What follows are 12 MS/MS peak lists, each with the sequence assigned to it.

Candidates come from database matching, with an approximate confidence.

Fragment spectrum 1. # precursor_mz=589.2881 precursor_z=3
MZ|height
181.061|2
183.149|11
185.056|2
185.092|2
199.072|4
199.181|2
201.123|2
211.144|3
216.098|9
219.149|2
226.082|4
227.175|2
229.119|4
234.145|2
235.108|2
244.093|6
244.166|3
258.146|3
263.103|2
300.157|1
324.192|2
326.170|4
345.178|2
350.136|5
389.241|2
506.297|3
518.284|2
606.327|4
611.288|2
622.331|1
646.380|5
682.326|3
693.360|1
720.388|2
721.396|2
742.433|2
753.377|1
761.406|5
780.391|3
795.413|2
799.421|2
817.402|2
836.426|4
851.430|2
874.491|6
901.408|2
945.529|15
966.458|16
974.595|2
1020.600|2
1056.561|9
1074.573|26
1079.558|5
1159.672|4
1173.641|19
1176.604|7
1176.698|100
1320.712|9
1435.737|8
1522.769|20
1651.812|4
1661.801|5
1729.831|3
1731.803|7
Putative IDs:
1) NESDFVEALDKELEK: 0.99
Intensity explained: 41% | Protein: Vacuolar transporter chaperone 3 complex subunit 3 (VTC3, Q02725) | Location: 48-62
Fragment matches: a2 = 216.098; b2-H2O = 226.082; b2 = 244.093; y2-H2O = 258.146; int(VEA) = 300.157; int(SDF) = 350.136; y3 = 389.241; y4 = 518.284; y5 = 646.380; y13-NH3++ = 753.377; y6 = 761.406; y14-H2O++ = 817.402; y7 = 874.491; y8 = 945.529; y9-H2O = 1056.561; y9 = 1074.573; y10 = 1173.641; y11 = 1320.712; y12 = 1435.737; y13 = 1522.769; y14 = 1651.812

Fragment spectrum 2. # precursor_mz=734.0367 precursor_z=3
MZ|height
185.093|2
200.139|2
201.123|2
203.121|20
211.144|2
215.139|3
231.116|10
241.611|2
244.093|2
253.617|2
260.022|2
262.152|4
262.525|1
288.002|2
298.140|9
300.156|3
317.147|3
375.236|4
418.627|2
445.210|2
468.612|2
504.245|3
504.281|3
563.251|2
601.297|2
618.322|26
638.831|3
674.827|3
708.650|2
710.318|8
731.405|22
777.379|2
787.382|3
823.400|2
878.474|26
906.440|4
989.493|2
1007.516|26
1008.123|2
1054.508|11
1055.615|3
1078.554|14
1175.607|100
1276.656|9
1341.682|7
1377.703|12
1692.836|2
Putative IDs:
1) VMYGSTAITTPAEFLNEISR: 0.99
Intensity explained: 85% | Protein: Protein SLY1 (SLY1, P22213) | Location: 636-655
Fragment matches: int(IS) = 201.123; a2 = 203.121; int(IT) = 215.139; b2 = 231.116; int(NE) = 244.093; y2 = 262.152; int(PAE) = 298.140; int(TTP) = 300.156; int(GSTA) = 317.147; y3 = 375.236; int(PAEF) = 445.210; int(EFLN) = 504.245; y4 = 504.281; y5-NH3 = 601.297; y5 = 618.322; y11++ = 638.831; b7 = 710.318; y6 = 731.405; b8 = 823.400; y7 = 878.474; b9-H2O = 906.440; y8 = 1007.516; y9 = 1078.554; y10 = 1175.607; y11 = 1276.656; y12 = 1377.703

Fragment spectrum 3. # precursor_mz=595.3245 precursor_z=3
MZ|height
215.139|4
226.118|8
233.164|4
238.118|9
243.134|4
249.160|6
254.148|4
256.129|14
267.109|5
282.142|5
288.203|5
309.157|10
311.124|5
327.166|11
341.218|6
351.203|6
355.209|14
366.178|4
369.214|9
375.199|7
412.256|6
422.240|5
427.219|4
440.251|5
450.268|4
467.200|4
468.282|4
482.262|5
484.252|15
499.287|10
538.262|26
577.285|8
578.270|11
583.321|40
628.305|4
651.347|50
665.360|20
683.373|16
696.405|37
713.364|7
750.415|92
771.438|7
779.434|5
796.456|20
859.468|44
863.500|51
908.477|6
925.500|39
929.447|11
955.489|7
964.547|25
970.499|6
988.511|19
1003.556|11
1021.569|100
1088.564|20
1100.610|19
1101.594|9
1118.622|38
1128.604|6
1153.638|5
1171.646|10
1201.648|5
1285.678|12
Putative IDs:
1) KLEQPSLEYLVEHAK: 0.99
Intensity explained: 35% | Protein: Nuclear migration protein NUM1 (NUM1, Q00402)
Fragment matches: y3 = 355.209; int(VEH) = 366.178; int(PSLE) = 427.219; b4-NH3 = 482.262; y4 = 484.252; b4 = 499.287; y5 = 583.321; b6-H2O = 665.360; b6 = 683.373; y6 = 696.405; b7-NH3 = 779.434; b7 = 796.456; y7 = 859.468; b8-NH3 = 908.477; b8 = 925.500; y8-H2O = 970.499; y8 = 988.511; b9 = 1088.564; y9 = 1101.594; b10 = 1201.648; y11 = 1285.678

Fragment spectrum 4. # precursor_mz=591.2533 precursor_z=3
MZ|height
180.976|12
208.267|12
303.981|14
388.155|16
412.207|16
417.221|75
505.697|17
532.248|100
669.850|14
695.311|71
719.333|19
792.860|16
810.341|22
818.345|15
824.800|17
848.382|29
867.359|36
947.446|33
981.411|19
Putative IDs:
1) KHGFM(+15.99)SSNGDYDGANR: 0.90
Intensity explained: 58% | Protein: Coatomer subunit delta (RET2, P43621) | Location: 176-191
Fragment matches: y4 = 417.221; y5 = 532.248; y6 = 695.311; y7 = 810.341; y8 = 867.359; y9 = 981.411

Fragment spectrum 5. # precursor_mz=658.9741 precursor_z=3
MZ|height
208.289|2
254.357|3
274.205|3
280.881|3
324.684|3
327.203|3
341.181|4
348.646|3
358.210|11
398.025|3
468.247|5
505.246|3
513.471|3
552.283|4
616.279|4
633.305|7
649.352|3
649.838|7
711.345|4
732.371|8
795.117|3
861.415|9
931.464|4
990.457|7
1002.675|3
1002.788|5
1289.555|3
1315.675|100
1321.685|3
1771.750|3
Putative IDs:
1) QKEVQDEQEEVQM(+15.99)PNK: 0.90
Intensity explained: 26% | Protein: Uncharacterized protein YCR016W (YCR016W, P25617) | Location: 245-260
Fragment matches: y3-NH3 = 341.181; y3 = 358.210; b4-NH3 = 468.247; y4 = 505.246; y5-NH3 = 616.279; y5 = 633.305; y6 = 732.371; y7 = 861.415; y8 = 990.457

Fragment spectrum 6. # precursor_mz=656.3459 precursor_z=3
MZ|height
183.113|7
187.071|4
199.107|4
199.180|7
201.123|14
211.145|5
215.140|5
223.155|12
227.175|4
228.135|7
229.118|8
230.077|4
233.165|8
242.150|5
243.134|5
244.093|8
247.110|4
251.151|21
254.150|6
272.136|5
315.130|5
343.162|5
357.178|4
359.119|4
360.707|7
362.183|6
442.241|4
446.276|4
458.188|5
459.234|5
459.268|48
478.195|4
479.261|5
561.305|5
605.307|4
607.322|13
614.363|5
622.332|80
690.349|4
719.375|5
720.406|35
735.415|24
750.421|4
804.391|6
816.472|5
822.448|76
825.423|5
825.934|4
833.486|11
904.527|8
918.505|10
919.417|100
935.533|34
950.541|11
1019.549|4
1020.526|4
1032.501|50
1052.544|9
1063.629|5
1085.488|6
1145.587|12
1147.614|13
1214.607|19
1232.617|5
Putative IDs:
1) KGFLDENDILSLYGLNR: 0.99
Intensity explained: 68% | Protein: Protein SSP120 (SSP120, P39931) | Location: 69-85
Fragment matches: int(LS-H2O) = 183.113; int(IL-CO) = 199.180; int(LS) = 201.123; int(IL) = 227.175; int(LN) = 228.135; int(LD) = 229.118; int(ND) = 230.077; int(EN) = 244.093; y2-NH3 = 272.136; int(NDI) = 343.162; int(DEN) = 359.119; y4-NH3 = 442.241; b4 = 446.276; y4 = 459.268; b5 = 561.305; y5-NH3 = 605.307; y5 = 622.332; b6 = 690.349; y6 = 735.415; b7 = 804.391; y7 = 822.448; y8-NH3 = 918.505; b8 = 919.417; y8 = 935.533; b9 = 1032.501; b10 = 1145.587; b11-H2O = 1214.607; b11 = 1232.617

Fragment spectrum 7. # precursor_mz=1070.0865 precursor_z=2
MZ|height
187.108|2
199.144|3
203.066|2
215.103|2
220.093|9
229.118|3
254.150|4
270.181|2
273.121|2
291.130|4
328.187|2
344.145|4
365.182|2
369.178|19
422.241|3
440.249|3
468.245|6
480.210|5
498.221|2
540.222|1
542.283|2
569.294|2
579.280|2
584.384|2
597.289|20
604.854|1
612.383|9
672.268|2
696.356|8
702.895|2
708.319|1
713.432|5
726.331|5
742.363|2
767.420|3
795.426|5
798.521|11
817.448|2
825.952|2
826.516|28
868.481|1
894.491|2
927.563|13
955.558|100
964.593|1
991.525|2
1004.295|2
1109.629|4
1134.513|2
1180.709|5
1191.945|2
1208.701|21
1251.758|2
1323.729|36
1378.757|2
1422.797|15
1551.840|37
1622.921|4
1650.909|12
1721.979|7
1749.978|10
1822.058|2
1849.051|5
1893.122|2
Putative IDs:
1) RITQITIEPGVDVEVVVASN: 0.99
Intensity explained: 87% | Protein: Small ribosomal subunit protein uS10 (RPS20, P38701) | Location: 102-121
Fragment matches: int(VD-CO) = 187.108; int(VV) = 199.144; y2-NH3 = 203.066; int(VD) = 215.103; y2 = 220.093; int(VE) = 229.118; int(PGV) = 254.150; int(VVA) = 270.181; y3-H2O = 273.121; y3 = 291.130; int(VEV) = 328.187; int(DVE) = 344.145; int(PGVD) = 369.178; int(PGVDV) = 468.245; a5 = 584.384; int(PGVDVE) = 597.289; b11++ = 604.854; b5 = 612.383; b13-H2O++ = 702.895; b6 = 713.432; b14-H2O++ = 767.420; a7 = 798.521; b15-NH3++ = 817.448; b15++ = 825.952; b7 = 826.516; a8 = 927.563; b8 = 955.558; b10 = 1109.629; a11 = 1180.709; b11 = 1208.701; b12 = 1323.729; b13 = 1422.797; b14 = 1551.840; a15 = 1622.921; b15 = 1650.909; a16 = 1721.979; b16 = 1749.978; b17 = 1849.051

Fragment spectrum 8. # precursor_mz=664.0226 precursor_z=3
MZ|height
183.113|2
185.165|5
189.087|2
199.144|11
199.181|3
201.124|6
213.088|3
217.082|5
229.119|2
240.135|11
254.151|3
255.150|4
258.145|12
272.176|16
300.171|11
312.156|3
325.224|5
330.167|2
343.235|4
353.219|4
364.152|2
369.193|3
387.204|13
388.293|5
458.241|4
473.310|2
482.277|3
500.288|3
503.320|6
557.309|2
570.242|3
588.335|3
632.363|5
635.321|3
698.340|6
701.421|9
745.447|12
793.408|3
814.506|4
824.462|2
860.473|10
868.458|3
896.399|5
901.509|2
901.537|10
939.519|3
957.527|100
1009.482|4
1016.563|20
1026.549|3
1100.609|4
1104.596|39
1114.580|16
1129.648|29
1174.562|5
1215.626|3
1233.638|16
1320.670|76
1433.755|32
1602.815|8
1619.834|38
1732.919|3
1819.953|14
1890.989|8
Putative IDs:
1) VASIWLSEFPDLEDKLK: 0.99
Intensity explained: 75% | Protein: Protein transport protein SEC31 (SEC31, P38968) | Location: 644-660
Fragment matches: int(SI-H2O) = 183.113; int(SE-CO) = 189.087; int(SI) = 201.124; int(PD) = 213.088; int(SE) = 217.082; int(DL) = 229.119; b3-H2O = 240.135; b3 = 258.145; int(IW-CO) = 272.176; int(IW) = 300.171; int(LSE-H2O) = 312.156; int(LSE) = 330.167; b4-H2O = 353.219; int(SEF) = 364.152; int(SIW-H2O) = 369.193; int(SIW) = 387.204; y3 = 388.293; int(ASIW) = 458.241; int(SIWL) = 500.288; y4 = 503.320; b5 = 557.309; int(PDLED) = 570.242; y5 = 632.363; int(PDLEDK) = 698.340; y6 = 745.447; y7 = 860.473; b8-H2O = 868.458; y8-H2O = 939.519; y8 = 957.527; y9 = 1104.596; y10-H2O = 1215.626; y10 = 1233.638; y11 = 1320.670; y12 = 1433.755; y13-NH3 = 1602.815; y13 = 1619.834; y14 = 1732.919; y15 = 1819.953; y16 = 1890.989

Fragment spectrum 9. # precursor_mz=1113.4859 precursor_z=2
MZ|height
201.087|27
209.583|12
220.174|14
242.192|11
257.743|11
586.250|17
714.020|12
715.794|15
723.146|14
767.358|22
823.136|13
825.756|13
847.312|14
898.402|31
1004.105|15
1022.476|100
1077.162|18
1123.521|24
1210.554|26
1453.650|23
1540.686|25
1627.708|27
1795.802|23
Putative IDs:
1) AEETPASSNESTPSASSSSSANK: 0.90
Intensity explained: 68% | Protein: Suppressor protein SRP40 (SRP40, P32583) | Location: 295-317
Fragment matches: b2 = 201.087; int(PASSNE) = 586.250; y8 = 767.358; y19++ = 898.402; y11 = 1022.476; y12 = 1123.521; y13 = 1210.554; y15 = 1453.650; y16 = 1540.686; y17 = 1627.708; y19 = 1795.802

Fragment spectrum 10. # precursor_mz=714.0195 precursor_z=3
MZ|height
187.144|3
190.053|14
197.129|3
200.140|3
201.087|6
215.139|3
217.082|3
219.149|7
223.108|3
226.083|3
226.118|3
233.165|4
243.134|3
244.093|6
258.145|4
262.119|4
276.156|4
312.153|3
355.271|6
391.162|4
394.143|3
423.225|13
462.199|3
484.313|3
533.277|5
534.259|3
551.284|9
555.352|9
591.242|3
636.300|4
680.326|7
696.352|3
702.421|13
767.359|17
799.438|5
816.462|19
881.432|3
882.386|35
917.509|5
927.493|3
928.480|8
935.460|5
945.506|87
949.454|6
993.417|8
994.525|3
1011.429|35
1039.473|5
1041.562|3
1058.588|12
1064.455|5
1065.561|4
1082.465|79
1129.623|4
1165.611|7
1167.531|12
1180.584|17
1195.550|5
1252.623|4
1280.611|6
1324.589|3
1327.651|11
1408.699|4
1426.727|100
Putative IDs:
1) KLIEAFNEIAEDSEQFEK: 0.99
Intensity explained: 65% | Protein: ATP-dependent molecular chaperone HSP82 (HSP82, P02829) | Location: 399-416
Fragment matches: int(EA) = 201.087; int(IE-CO) = 215.139; int(SE) = 217.082; int(NE-H2O) = 226.083; int(IE) = 243.134; int(NE) = 244.093; y2-H2O = 258.145; int(FN) = 262.119; y2 = 276.156; b3 = 355.271; int(FNE) = 391.162; y3 = 423.225; int(EAFN) = 462.199; b4 = 484.313; y4-H2O = 533.277; y4-NH3 = 534.259; y4 = 551.284; b5 = 555.352; y5 = 680.326; b6 = 702.421; y6 = 767.359; b7-NH3 = 799.438; b7 = 816.462; y7 = 882.386; a8 = 917.509; b8-H2O = 927.493; b8-NH3 = 928.480; b8 = 945.506; y8-H2O = 993.417; y8 = 1011.429; b9-NH3 = 1041.562; b9 = 1058.588; y9-H2O = 1064.455; y9 = 1082.465; b10 = 1129.623; y10 = 1195.550; y11 = 1324.589

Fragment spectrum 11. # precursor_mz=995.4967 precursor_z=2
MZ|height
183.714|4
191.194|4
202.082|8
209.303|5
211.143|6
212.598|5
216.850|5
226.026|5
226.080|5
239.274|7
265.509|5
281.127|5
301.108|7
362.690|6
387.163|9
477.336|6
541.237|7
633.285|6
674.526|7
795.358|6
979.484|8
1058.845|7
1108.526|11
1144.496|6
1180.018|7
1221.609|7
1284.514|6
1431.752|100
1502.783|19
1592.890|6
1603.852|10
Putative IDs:
1) NSNATAPLLEAIEESFQR: 0.90
Intensity explained: 59% | Protein: mRNA export factor GLE1 (GLE1, Q12315) | Location: 116-133
Fragment matches: b2 = 202.082; int(PL) = 211.143; b4 = 387.163; b6-H2O = 541.237; y6 = 795.358; y8 = 979.484; y9 = 1108.526; y10 = 1221.609; y12 = 1431.752; y13 = 1502.783

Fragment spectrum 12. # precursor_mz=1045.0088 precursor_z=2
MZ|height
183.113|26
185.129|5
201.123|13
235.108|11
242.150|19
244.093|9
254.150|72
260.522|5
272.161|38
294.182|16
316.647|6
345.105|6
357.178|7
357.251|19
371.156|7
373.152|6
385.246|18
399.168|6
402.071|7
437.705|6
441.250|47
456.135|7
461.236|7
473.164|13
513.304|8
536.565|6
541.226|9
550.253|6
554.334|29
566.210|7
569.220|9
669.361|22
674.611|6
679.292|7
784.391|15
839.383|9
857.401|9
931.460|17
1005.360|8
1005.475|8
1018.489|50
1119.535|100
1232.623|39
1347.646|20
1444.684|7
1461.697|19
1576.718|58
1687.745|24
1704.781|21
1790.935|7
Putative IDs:
1) LSALQDNDITSFDDIFFK: 0.99
Intensity explained: 84% | Protein: U3 small nucleolar RNA-associated protein 8 (UTP8, P53276) | Location: 464-481
Fragment matches: b2-H2O = 183.113; int(AL) = 185.129; b2 = 201.123; int(SF) = 235.108; int(LQ) = 242.150; int(QD) = 244.093; b3-H2O = 254.150; b3 = 272.161; y2 = 294.182; int(DND) = 345.105; int(LQD) = 357.178; a4 = 357.251; b4 = 385.246; y3 = 441.250; int(QDND) = 473.164; b5 = 513.304; y4 = 554.334; y5 = 669.361; y6 = 784.391; b8-H2O = 839.383; b8 = 857.401; y7 = 931.460; y8 = 1018.489; y9 = 1119.535; y10 = 1232.623; y11 = 1347.646; y12 = 1461.697; y13 = 1576.718; y14-NH3 = 1687.745; y14 = 1704.781

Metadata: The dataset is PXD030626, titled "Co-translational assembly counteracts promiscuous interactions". Source species: Saccharomyces cerevisiae. The study asks whether structural motifs in yeast nucleoporins drive co-translational assembly of nuclear pore subcomplexes. Quantitative mass spectrometry of StrepII-tagged Nsp1 pull-downs compared complex composition between Nup57 wild-type and Nup57 mutant strains (alpha-beta domain deletion and CCS1 chimeras with Nup82). The enzyme used for digestion was trypsin. For these measurements the instrument was Orbitrap Fusion Lumos. The peak lists were processed by MaxQuant, which moves fragments of known charge to their 1+ m/z.